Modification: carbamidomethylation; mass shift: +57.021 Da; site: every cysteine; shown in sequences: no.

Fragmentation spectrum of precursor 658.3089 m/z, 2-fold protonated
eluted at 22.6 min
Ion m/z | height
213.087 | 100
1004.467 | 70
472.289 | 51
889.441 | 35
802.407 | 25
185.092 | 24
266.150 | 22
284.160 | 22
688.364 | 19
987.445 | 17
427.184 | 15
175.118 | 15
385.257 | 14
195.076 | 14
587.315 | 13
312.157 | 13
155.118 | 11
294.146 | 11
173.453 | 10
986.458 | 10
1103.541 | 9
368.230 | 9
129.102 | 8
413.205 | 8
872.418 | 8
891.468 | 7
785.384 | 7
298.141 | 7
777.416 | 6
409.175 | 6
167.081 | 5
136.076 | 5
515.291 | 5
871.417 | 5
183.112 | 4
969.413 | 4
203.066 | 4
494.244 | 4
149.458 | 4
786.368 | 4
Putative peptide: (+26)-EGVDSNTDSPIR, probable
Calculated monoisotopic mass: 1314.6052 Da; Matched intensity: 82%; Backbone bonds with an ion: 9 of 11; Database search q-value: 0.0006; From protein: Cell division protein FtsZ (ftsZ, D5RBA6); Protein's organism: Fusobacterium nucleatum; Stretches of unproven order: E1-G2, P10-I11
Identified fragments:
- 175.118: y1
- 185.092: a2
- 195.076: b2-H2O
- 203.066: DS internal
- 213.087: b2
- 284.160: a3
- 294.146: b3-H2O
- 312.157: b3
- 368.230: y3-NH3
- 385.257: y3
- 409.175: b4-H2O
- 413.205: DSPI internal
- 427.184: b4
- 472.289: y4
- 587.315: y5
- 688.364: y6
- 785.384: y7-NH3
- 802.407: y7
- 872.418: y8-NH3
- 889.441: y8
- 986.458: y9-H2O
- 987.445: y9-NH3
- 1004.467: y9
- 1103.541: y10

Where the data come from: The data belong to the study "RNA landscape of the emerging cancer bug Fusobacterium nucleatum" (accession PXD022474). Derived from Fusobacterium nucleatum subsp. nucleatum ATCC 23726. The protein sample was treated with trypsin for digestion. Precursors were fragmented using HCD; instrument: Orbitrap Fusion.